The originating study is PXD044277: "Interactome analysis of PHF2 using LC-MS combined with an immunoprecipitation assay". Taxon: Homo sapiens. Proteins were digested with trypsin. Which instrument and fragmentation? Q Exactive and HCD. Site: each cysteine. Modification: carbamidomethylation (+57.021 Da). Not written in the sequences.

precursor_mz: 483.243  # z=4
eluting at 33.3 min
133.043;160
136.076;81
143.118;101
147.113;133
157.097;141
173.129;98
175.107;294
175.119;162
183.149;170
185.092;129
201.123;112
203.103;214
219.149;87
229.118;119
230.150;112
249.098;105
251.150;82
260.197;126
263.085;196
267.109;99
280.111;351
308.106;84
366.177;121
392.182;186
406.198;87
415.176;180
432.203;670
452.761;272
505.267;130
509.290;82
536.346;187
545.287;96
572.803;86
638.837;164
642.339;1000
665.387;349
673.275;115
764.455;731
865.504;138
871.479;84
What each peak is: 642.34: y5, 432.20: y3, 280.11: a2, 415.18: y3-NH3, 175.12: y1, 133.04: a1, 366.18: int VEH, 673.28: b5, 545.29: y4, 572.80: y9++, 871.48: y7, 308.11: b2
Likeliest peptide: CFVEHILCTKPLPCR 0.99
Mods: only the fixed ones
Molecular formula: C84H136N24O22S3
Monoisotopic mass: 1928.9423 Da
Intensity explained: 40%
From protein: Nuclear pore complex protein Nup88 (NUP88, Q99567)
Species: Homo sapiens
Observed mass: 1928.943 Da
Order not fixed by the main ion series: C1-F2, V3-H5, L7-C8, T9-K10, P13-C14